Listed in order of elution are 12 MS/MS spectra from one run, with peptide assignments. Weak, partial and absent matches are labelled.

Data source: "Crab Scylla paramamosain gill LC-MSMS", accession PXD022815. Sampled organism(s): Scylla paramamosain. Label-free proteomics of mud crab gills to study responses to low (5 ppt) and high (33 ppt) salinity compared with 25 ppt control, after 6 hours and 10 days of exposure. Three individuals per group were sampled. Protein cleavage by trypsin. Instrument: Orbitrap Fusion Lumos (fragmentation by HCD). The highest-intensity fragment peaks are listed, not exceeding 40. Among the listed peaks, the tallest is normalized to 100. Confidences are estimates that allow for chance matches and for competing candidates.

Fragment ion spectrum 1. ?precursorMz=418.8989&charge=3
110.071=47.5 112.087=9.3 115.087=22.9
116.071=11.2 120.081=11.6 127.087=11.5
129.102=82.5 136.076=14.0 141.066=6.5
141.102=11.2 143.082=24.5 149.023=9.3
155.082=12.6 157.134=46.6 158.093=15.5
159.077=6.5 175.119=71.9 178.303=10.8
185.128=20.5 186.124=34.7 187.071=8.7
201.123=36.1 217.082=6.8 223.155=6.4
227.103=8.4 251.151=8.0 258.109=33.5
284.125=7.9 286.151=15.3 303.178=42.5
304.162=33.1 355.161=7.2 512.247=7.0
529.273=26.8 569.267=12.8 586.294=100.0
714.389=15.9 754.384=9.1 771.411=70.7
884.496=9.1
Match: LAADIGKGPEQR
Reliability: firm
Peak annotations: 112.09 immonium R-NH3; 115.09 internal AA-CO; 127.09 internal GP-CO; 143.08 internal AA; 155.08 internal GP; 157.13 a2; 158.09 y1-NH3; 159.08 internal AD-CO; 175.12 y1; 185.13 b2; 186.12 internal GK; 187.07 internal AD; 227.10 internal PE; 258.11 internal EQ; 284.13 internal GPE; 286.15 y2-NH3; 303.18 y2; 355.16 internal PEQ; 512.25 y4-NH3; 529.27 y4; 569.27 y5-NH3; 586.29 y5; 714.39 y6; 754.38 y7-NH3; 771.41 y7; 884.50 y8

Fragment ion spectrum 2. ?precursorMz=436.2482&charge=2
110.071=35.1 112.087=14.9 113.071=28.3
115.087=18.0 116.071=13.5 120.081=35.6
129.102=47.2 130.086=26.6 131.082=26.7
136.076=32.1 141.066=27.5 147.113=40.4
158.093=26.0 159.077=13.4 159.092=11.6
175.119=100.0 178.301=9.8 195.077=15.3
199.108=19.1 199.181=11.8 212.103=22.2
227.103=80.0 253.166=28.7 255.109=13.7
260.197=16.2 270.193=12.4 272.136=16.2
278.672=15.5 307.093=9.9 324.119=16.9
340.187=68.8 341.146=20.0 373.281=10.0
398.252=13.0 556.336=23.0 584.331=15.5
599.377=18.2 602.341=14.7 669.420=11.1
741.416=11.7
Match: GTNPELIK
Reliability: firm
Peak annotations: 129.10 y1-H2O; 130.09 y1-NH3; 131.08 a2; 141.07 b2-H2O; 147.11 y1; 159.08 b2; 255.11 b3-H2O; 260.20 y2; 373.28 y3; 599.38 y5

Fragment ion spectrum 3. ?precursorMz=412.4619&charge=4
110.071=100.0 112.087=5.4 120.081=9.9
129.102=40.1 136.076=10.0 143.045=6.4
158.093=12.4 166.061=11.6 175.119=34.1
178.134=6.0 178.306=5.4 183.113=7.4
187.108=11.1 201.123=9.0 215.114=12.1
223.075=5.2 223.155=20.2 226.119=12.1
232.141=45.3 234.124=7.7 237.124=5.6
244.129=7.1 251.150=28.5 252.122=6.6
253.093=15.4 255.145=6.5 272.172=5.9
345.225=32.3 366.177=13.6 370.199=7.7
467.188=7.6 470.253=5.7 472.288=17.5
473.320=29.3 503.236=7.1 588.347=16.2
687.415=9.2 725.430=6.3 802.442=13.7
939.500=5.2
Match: NDDIHLHDVDKIGR
Reliability: firm
Peak annotations: 110.07 immonium H; 112.09 immonium R-NH3; 158.09 y1-NH3; 175.12 y1; 215.11 y2-NH3; 223.16 internal IH-CO; 232.14 y2; 244.13 internal DK; 251.15 internal IH; 253.09 internal HD; 345.23 y3; 366.18 internal DIH; 467.19 internal HDVD; 470.25 y8++; 473.32 y4; 503.24 internal HLHD; 588.35 y5; 687.42 y6; 802.44 y7; 939.50 y8

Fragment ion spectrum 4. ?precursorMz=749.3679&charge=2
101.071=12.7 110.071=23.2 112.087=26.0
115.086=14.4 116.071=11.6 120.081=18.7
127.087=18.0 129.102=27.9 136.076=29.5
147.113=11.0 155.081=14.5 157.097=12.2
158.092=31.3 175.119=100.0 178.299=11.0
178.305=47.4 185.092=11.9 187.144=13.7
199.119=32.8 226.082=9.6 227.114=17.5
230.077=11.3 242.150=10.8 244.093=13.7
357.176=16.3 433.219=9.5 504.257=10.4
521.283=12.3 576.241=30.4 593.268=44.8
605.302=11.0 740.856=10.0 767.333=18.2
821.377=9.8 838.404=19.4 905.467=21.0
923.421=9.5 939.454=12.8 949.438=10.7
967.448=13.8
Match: RSSFDSSVTIQDR
Reliability: good
Peak annotations: 101.07 immonium Q; 112.09 immonium R-NH3; 120.08 immonium F; 158.09 y1-NH3; 175.12 y1; 227.11 b2-NH3; 242.15 internal IQ; 244.09 internal QD; 357.18 internal IQD; 576.24 b5-NH3; 593.27 b5; 740.86 parent-NH3++; 767.33 b7; 905.47 y8; 939.45 a9; 949.44 b9-H2O; 967.45 b9

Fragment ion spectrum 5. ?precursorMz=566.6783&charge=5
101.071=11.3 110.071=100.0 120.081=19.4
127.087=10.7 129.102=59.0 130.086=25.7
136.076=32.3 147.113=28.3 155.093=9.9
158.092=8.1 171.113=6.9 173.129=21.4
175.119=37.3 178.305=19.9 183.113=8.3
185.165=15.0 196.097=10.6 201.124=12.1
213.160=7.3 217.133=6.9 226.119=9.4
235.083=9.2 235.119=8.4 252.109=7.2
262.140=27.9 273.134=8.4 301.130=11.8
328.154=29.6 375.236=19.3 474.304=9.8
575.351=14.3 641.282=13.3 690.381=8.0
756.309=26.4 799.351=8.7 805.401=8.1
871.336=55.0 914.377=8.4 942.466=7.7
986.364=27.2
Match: LNHKPFHYNIHYHADHDDTVSIR
Reliability: good
Peak annotations: 110.07 immonium H; 120.08 immonium F; 136.08 immonium Y; 158.09 y1-NH3; 175.12 y1; 375.24 y3; 474.30 y4; 575.35 y5; 690.38 y6; 805.40 y7; 942.47 y8

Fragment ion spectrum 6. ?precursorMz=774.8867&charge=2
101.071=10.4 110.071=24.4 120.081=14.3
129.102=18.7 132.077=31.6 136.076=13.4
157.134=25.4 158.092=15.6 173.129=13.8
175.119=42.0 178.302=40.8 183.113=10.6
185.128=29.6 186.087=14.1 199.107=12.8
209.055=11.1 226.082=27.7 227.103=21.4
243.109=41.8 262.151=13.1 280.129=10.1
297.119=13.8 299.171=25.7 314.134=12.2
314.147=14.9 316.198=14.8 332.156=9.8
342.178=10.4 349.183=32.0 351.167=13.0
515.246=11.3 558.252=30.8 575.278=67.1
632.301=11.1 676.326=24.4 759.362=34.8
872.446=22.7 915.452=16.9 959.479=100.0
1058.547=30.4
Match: LANQVSLM[Oxidation]TPESSR
Reliability: firm
Peak annotations: 101.07 immonium Q; 157.13 a2; 158.09 y1-NH3; 175.12 y1; 185.13 b2; 262.15 y2; 299.17 b3; 314.13 internal PES; 314.15 internal ANQ; 332.16 y3-NH3; 342.18 internal NQV; 349.18 y3; 558.25 y5-NH3; 575.28 y5; 676.33 y6; 759.36 y7-CH4SO; 872.45 y8-CH4SO; 959.48 y9-CH4SO; 1058.55 y10-CH4SO

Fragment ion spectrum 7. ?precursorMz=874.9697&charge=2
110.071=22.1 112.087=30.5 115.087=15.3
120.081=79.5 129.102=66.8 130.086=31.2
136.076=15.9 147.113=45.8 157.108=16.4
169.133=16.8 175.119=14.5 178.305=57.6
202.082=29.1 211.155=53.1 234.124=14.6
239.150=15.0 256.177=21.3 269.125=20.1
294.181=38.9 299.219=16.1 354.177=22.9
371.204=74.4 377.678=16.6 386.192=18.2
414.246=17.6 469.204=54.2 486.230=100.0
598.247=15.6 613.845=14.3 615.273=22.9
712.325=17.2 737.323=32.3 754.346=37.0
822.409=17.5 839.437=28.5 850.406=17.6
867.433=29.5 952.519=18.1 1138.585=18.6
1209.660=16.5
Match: RVDDERIITGVSNFK
Reliability: good
Peak annotations: 112.09 immonium R-NH3; 120.08 immonium F; 129.10 y1-H2O; 130.09 y1-NH3; 147.11 y1; 202.08 internal SN; 239.15 b2-NH3; 256.18 b2; 294.18 y2; 354.18 b3-NH3; 371.20 b3; 469.20 b4-NH3; 486.23 b4; 598.25 b5-NH3; 615.27 b5; 754.35 b6-NH3; 867.43 b7-NH3; 1138.59 b10-NH3

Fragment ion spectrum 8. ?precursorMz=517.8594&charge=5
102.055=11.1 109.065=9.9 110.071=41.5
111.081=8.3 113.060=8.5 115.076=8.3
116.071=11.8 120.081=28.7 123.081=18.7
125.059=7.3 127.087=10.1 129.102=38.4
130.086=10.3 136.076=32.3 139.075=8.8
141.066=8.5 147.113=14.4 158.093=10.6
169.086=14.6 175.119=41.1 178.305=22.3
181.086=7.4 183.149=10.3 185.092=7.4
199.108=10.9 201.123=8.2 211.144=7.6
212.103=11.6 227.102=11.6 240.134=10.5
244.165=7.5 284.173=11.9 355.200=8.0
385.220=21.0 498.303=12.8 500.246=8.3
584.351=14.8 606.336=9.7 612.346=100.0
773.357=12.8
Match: LRDLNPLVGTAEDPEKYNEM[Oxidation]HK
Reliability: good
Peak annotations: 102.06 immonium E; 110.07 immonium H; 127.09 b2-NH3++; 129.10 y1-H2O; 130.09 y1-NH3; 136.08 immonium Y; 147.11 y1; 284.17 y2; 355.20 b6++; 385.22 b3; 498.30 b4; 584.35 a5; 612.35 b5; 773.36 y6-CH4SO

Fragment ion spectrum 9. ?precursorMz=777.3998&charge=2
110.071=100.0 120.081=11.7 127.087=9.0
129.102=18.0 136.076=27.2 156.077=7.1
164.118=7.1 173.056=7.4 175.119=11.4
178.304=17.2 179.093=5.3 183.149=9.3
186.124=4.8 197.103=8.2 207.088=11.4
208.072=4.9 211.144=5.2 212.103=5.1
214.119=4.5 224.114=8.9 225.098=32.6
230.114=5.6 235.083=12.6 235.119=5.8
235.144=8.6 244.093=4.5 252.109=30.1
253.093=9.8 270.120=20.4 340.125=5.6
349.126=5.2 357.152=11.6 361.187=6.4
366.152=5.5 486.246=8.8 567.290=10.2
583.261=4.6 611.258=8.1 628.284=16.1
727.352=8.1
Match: VYNHNVFIPISHN
Reliability: good
Peak annotations: 110.07 immonium H; 120.08 immonium F; 136.08 immonium Y; 183.15 internal IP-CO; 186.12 internal NV-CO; 197.10 internal SH-CO; 207.09 internal SH-H2O; 211.14 internal IP; 214.12 internal NV; 225.10 internal SH; 235.14 a2; 252.11 y2-H2O; 253.09 y2-NH3; 270.12 y2; 340.13 y3-NH3; 357.15 y3; 361.19 internal NVF; 366.15 internal NHN; 567.29 y5; 611.26 b5-NH3; 628.28 b5; 727.35 b6

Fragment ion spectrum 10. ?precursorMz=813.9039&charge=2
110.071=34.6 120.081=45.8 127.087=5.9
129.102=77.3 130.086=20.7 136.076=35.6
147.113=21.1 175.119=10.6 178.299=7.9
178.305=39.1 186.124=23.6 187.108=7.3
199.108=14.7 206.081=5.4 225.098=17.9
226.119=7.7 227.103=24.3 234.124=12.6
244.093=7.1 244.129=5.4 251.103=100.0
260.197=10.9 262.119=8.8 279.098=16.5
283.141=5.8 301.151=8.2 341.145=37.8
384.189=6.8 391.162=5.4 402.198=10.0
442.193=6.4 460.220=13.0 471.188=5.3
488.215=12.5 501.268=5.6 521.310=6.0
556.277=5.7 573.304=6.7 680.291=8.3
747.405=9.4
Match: DYTGKDVTPENFLK
Reliability: good
Peak annotations: 120.08 immonium F; 129.10 y1-H2O; 130.09 y1-NH3; 136.08 immonium Y; 147.11 y1; 251.10 a2; 260.20 y2; 279.10 b2; 301.15 internal GKD; 341.15 internal PEN; 391.16 internal ENF; 402.20 internal TGKD; 442.19 internal TPEN; 488.22 internal PENF; 521.31 y4; 680.29 b6; 747.41 y6

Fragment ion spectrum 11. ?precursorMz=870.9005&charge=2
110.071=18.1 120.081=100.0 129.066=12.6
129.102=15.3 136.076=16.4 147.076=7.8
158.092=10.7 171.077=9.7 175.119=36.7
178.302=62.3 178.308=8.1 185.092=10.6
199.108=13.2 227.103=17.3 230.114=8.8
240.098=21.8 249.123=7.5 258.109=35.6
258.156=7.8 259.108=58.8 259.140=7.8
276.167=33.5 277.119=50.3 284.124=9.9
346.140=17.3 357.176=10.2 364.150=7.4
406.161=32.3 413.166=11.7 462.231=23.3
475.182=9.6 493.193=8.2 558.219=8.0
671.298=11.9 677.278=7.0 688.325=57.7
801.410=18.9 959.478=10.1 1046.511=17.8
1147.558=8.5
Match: [Acetyl]-SFESTTSSALPEGETR
Reliability: firm
Peak annotations: 120.08 immonium F; 158.09 y1-NH3; 175.12 y1; 199.11 internal PE-CO; 227.10 internal PE; 249.12 a2; 258.16 y2-H2O; 259.11 b2-H2O; 259.14 y2-NH3; 276.17 y2; 277.12 b2; 284.12 internal PEG; 346.14 internal FES-H2O; 364.15 internal FES; 406.16 b3; 413.17 internal PEGE; 462.23 y4; 475.18 b4-H2O; 493.19 b4; 671.30 y6-NH3; 677.28 b6-H2O; 688.33 y6; 801.41 y7; 959.48 y9; 1046.51 y10; 1147.56 y11

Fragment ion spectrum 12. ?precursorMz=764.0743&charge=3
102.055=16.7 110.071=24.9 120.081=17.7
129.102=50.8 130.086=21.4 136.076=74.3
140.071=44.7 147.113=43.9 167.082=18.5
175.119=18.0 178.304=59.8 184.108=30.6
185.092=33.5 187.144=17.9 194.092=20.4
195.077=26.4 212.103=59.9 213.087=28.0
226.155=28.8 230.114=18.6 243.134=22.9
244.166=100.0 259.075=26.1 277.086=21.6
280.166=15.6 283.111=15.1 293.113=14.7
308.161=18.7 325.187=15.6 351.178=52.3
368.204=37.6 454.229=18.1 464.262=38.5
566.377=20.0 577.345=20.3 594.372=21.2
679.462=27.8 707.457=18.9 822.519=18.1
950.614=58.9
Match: QTLEM[Oxidation]YESATGIPNRLLLPK
Reliability: tentative
Peak annotations: 102.06 immonium E; 129.10 y1-H2O; 130.09 y1-NH3; 136.08 immonium Y; 147.11 y1; 212.10 b2-H2O; 213.09 b2-NH3; 226.16 y2-H2O; 230.11 b2; 244.17 y2; 325.19 b3-H2O; 368.20 internal PNR; 454.23 b4-H2O; 594.37 internal PNRLL; 707.46 internal PNRLLL; 950.61 y8